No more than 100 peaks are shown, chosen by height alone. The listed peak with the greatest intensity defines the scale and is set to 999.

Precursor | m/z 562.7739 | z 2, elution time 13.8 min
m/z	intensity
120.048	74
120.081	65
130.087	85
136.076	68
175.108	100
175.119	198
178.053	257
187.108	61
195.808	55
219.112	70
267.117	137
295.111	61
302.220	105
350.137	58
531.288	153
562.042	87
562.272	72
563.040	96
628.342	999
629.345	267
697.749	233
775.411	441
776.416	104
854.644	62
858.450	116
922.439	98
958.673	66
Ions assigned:
y1 +R: 175.119
y5: 531.288
y6 +P: 628.342
y7 +F: 775.411
y8 +M(+15.99): 922.439
b3 +TTM(+15.99): 350.137
y8-CH4SO: 858.450
a2: 175.108
internal-M(+15.99)F-CO: 267.117
internal-M(+15.99)F: 295.111
Imm-F: 120.081
y6 isotope: 629.345
y7 isotope: 776.416
Assignment: TTM(+15.99)FPGIADR
Confidence in the match: 0.99
Molecular formula: C48H77N13O16S | Monoisotopic mass: 1123.5332 Da | Precursor error: +0.0 ppm | Explained intensity: 67% | Precursor neutral mass: 1123.533 Da

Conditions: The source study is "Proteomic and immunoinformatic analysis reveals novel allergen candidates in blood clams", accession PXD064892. The enzyme used for digestion was trypsin. Mass spectrometer: Orbitrap Exploris 240.